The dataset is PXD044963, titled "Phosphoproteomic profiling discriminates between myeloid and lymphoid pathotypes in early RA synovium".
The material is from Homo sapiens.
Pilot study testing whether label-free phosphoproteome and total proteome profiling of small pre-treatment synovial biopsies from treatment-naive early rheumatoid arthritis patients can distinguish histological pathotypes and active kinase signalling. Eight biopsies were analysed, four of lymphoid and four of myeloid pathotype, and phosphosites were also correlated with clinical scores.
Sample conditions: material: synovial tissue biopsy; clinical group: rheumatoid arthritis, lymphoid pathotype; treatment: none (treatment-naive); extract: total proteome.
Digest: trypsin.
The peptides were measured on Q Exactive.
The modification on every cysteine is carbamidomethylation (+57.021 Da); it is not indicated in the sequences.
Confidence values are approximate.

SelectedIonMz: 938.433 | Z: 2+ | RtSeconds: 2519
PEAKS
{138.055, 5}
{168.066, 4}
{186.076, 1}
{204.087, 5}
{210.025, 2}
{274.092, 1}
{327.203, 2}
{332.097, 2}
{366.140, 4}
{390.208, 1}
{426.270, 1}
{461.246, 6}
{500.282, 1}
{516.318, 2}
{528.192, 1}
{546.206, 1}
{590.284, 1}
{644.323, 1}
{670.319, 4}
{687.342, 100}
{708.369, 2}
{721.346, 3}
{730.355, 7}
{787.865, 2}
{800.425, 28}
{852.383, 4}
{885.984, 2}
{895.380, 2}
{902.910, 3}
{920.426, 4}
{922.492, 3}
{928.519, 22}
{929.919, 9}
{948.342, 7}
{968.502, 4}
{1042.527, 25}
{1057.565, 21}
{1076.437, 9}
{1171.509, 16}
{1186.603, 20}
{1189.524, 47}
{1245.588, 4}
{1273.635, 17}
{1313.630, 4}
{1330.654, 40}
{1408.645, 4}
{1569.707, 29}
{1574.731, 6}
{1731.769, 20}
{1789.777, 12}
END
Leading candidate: ATEDEGSEQ(deam)KIPEATNR - 0.99
PTMs: deamidation on Q9
Monoisotopic mass: 1874.8494 Da
Bond coverage: 14 of 16
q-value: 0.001
Protein match: Antithrombin-III (SERPINC1, P01008)
Protein positions: 62-78
Order taken from the database: T15-R17
Marked peaks: y3 (390.208) | y4 (461.246) | b5-H2O (528.192) | b5 (546.206) | y5 (590.284) | y6-NH3 (670.319) | y6 (687.342) | y13-H2O(2+) (721.346) | y13(2+) (730.355) | y14(2+) (787.865) | y7 (800.425) | y15(2+) (852.383) | y16(2+) (902.910) | y8 (928.519) | p-NH3(2+) (929.919) | b9 (948.342) | y9 (1057.565) | b10 (1076.437) | b11-H2O (1171.509) | y10 (1186.603) | b11 (1189.524) | y11 (1273.635) | y12-NH3 (1313.630) | y12 (1330.654) | b15-H2O (1569.707) | y14 (1574.731)